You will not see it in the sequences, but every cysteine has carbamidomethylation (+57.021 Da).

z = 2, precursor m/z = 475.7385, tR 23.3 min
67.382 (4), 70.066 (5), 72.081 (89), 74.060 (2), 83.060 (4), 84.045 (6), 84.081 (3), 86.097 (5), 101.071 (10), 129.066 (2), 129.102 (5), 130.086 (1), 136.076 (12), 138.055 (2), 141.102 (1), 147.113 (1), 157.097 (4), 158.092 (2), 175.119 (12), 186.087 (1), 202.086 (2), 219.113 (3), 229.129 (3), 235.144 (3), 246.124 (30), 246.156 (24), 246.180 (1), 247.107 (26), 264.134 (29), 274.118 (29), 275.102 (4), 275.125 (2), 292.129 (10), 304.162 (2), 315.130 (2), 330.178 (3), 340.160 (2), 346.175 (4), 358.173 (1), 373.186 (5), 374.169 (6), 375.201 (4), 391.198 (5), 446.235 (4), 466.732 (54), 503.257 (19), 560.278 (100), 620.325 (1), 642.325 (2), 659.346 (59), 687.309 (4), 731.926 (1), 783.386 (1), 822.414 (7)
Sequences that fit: {"QYNLQER": 0.80, "other": 0.20}
Neutral mass: 949.462 Da
Fragment annotation: immonium E-H2O 84.045; immonium L/I 86.097; a1 101.071; immonium Y 136.076; y1-NH3 158.092; y1 175.119; a2 264.134; b2-H2O 274.118; b2-NH3 275.102; b2 292.129; y2 304.162; y5++ 330.178; int(YNL) 391.198; precursor-H2O++ 466.732; y5-NH3 642.325; y5 659.346; y6 822.414

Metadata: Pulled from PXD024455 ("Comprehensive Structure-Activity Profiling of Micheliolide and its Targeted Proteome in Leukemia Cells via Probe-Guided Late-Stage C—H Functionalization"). Sample origin: Homo sapiens. Conditions of this sample: strain: M9-ENL1; material: cell lysate; extract: neutravidin pull-down with biotinylated micheliolide probe. Digestion: trypsin. Precursors were fragmented using HCD; instrument: Q Exactive Plus.